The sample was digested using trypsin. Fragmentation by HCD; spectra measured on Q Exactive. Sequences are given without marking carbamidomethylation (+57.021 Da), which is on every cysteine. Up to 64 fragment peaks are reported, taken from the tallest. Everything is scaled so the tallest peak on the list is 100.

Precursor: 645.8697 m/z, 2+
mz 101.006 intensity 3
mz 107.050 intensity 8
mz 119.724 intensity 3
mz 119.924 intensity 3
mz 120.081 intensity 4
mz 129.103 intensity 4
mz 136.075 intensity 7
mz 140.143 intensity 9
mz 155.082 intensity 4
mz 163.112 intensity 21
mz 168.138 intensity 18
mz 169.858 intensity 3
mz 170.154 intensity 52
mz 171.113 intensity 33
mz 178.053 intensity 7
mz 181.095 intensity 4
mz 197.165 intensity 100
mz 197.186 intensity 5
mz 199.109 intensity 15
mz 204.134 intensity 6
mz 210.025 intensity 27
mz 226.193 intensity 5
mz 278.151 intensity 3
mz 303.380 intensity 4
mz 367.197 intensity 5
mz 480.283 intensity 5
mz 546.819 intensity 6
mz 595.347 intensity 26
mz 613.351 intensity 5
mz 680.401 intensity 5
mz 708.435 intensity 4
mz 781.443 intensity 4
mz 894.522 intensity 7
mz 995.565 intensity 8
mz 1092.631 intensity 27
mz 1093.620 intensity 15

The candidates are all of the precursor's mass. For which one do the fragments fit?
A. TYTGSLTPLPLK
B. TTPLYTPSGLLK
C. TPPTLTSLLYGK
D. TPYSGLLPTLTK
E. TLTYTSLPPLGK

Option C. Series b and y, matched ions: 1 for A, 1 for B, 11 for C, 4 for D and 2 for E.

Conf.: 0.99
Peak assignments: [(129.103, "y1-H2O"), (136.075, "immonium Y"), (171.113, "a2"), (181.095, "b2-H2O"), (199.109, "b2"), (204.134, "y2"), (278.151, "b3-H2O"), (367.197, "y3"), (480.283, "y4"), (546.819, "y10++"), (595.347, "y11++"), (680.401, "y6"), (781.443, "y7"), (894.522, "y8"), (995.565, "y9"), (1092.631, "y10")]